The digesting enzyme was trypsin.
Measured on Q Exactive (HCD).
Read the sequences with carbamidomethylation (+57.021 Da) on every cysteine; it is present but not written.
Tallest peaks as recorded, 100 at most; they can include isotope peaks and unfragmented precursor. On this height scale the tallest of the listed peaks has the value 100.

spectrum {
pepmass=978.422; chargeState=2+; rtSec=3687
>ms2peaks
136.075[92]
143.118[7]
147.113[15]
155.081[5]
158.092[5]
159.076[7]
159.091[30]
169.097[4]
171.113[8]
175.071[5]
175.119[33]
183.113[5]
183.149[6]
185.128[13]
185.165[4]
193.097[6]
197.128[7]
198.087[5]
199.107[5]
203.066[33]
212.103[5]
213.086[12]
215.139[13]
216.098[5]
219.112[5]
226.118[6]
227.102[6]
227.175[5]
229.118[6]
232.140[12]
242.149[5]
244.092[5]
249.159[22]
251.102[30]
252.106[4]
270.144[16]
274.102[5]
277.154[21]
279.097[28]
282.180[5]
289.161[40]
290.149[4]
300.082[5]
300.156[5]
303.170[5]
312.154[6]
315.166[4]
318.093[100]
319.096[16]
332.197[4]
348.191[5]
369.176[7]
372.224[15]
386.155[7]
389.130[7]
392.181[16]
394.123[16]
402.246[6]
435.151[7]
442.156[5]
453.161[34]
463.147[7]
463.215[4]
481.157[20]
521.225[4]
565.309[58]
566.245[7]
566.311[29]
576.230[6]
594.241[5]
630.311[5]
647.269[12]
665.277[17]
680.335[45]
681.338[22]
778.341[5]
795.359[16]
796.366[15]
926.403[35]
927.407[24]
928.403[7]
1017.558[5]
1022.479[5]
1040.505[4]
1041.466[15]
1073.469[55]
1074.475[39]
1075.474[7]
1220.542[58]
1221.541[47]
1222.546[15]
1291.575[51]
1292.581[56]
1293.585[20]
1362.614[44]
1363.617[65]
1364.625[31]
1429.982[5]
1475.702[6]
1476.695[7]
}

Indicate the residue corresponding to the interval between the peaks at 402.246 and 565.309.
The distance between the peaks is 163.063, which fits the residue mass of tyrosine (Y), 163.063.

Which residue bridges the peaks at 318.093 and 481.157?
The gap is 163.064, which matches tyrosine (Y), residue mass 163.063.

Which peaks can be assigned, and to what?
y1 = 175.119; y2 = 232.140; y3 = 289.161; y4 = 402.246; y5 = 565.309; y6 = 680.335; y7 = 795.359; y8 = 926.403; y9 = 1073.469; y10 = 1220.542; y11 = 1291.575; y12 = 1362.614; y13 = 1475.702; b2 = 203.066; b3 = 318.093; b4 = 481.157; b5 = 594.241; b6 = 665.277; y1-NH3 = 158.092; y7-NH3 = 778.341; b3-H2O = 300.082; b4-H2O = 463.147; b5-H2O = 576.230; b6-H2O = 647.269; a2 = 175.071; a4 = 453.161; a5 = 566.245; int IG-CO = 143.118; int IG = 171.113; int LA = 185.128; int AF = 219.112; int YL-CO = 249.159; int DY-CO = 251.102; int YL = 277.154; int DY = 279.097; int AAF = 290.149; int YLA = 348.191; int DYL = 392.181; int DDY = 394.123; int DYLA = 463.215; immonium Y = 136.075; int DY-CO M+1 = 252.106; b3 M+1 = 319.096; y5 M+1 = 566.311; y6 M+1 = 681.338; y7 M+1 = 796.366; y8 M+1 = 927.407; y8 M+2 = 928.403; y9 M+1 = 1074.475; y9 M+2 = 1075.474; y10 M+1 = 1221.541; y10 M+2 = 1222.546; y11 M+1 = 1292.581; y11 M+2 = 1293.585; y12 M+1 = 1363.617; y12 M+2 = 1364.625; y13 M+1 = 1476.695

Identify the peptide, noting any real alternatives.
SDDYLAAFFMDDYIGGR - probable, 90%

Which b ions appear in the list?
b2, b3, b4, b5 and b6.

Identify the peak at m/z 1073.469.
m/z 1073.469, ion y9, the last 9 residues (FMDDYIGGR), charge 1+.

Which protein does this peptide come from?
Glucose-6-phosphate isomerase (pgi, A0A414UVB9, Mediterraneibacter gnavus), residues 254 to 270; it is shared, with other genes numbering 2.

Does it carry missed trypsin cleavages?
Missed cleavages: none.